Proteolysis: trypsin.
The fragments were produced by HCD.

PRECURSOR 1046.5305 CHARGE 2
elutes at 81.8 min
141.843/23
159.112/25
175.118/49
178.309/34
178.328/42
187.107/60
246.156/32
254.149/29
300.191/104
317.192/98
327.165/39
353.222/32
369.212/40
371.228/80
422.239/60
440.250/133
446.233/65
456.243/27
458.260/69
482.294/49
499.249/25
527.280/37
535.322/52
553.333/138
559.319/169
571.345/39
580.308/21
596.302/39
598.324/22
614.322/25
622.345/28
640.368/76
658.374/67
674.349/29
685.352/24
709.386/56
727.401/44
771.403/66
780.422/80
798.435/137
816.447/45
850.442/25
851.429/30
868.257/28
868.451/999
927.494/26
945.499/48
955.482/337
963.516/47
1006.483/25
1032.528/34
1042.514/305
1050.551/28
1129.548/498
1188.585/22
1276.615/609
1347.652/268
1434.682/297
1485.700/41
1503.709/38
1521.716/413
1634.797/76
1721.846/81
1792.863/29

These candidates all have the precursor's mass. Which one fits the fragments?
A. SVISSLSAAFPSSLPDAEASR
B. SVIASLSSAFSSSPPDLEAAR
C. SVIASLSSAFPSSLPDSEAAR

B - SVIASLSSAFSSSPPDLEAAR.

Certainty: 0.99
Annotated peaks: y8 at 868.451, y12 at 1276.615, y11 at 1129.548, y15 at 1521.716, y9 at 955.482, y10 at 1042.514, y14 at 1434.682, y13 at 1347.652, y5 at 559.319, b6-H2O at 553.333, b9-H2O at 798.435, b5-H2O at 440.250, b3 at 300.191, y3 at 317.192, y17 at 1721.846, b4 at 371.228, y16 at 1634.797, b7-H2O at 640.368, b5 at 458.260, b7 at 658.374, y7 at 771.403, y4 at 446.233, b2 at 187.107, y1 at 175.118, b10-H2O at 945.499, b10 at 963.516, b9 at 816.447, b8-H2O at 727.401, b6 at 571.345, y15-H2O at 1503.709, b11-H2O at 1032.528, y2 at 246.156, b4-H2O at 353.222, y8-NH3 at 851.429, y18 at 1792.863, y6 at 674.349, b11 at 1050.551, a2 at 159.112, y8-H2O at 850.442